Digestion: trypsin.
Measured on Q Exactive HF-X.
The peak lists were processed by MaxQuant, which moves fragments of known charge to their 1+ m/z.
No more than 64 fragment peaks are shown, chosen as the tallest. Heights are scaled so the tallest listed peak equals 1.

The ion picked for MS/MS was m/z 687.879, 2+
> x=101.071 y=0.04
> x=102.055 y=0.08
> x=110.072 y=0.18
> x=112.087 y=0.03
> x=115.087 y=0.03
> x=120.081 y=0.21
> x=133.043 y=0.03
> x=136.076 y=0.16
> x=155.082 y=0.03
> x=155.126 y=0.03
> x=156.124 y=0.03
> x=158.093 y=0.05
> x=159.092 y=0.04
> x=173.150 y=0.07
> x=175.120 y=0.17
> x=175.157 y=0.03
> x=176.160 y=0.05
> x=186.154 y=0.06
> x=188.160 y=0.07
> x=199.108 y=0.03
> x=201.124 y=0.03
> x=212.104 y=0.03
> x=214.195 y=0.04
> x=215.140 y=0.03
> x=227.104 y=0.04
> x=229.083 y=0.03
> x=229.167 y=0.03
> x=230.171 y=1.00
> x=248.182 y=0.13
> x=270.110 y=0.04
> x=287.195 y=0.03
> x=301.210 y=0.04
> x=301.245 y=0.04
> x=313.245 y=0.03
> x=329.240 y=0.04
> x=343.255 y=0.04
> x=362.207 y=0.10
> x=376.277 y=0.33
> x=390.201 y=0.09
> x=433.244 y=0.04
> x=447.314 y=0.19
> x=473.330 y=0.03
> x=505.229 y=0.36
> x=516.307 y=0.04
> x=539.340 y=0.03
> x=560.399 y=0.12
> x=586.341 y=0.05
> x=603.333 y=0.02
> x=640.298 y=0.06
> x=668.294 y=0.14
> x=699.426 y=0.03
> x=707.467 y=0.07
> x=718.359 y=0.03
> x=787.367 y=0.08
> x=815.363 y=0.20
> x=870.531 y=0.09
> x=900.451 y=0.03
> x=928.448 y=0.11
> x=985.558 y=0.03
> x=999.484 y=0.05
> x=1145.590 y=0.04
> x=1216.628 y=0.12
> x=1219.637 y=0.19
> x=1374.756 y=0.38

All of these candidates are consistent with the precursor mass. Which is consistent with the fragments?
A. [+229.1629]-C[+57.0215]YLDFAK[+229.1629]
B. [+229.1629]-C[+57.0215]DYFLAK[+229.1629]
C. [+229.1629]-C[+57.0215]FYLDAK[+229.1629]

B = [+229.1629]-C[+57.0215]DYFLAK[+229.1629]. Looking at matched b and y ions, we get 6 for A, 12 for B and 6 for C.

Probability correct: 99%
Explained peaks:
| m/z | ion |
|---|---|
| 230.171 | whole tag |
| 1374.756 | precursor |
| 505.229 | b2 |
| 376.277 | y1 |
| 120.081 | F immonium |
| 815.363 | b4 |
| 447.314 | y2 |
| 136.076 | Y immonium |
| 668.294 | b3 |
| 560.399 | y3 |
| 928.448 | b5 |
| 362.207 | a1 |
| 870.531 | y5 |
| 390.201 | b1 |
| 787.367 | a4 |
| 707.467 | y4 |
| 640.298 | a3 |
| 999.484 | b6 |
| 900.451 | a5 |
| 985.558 | y6 |
| 133.043 | C(cam) immonium |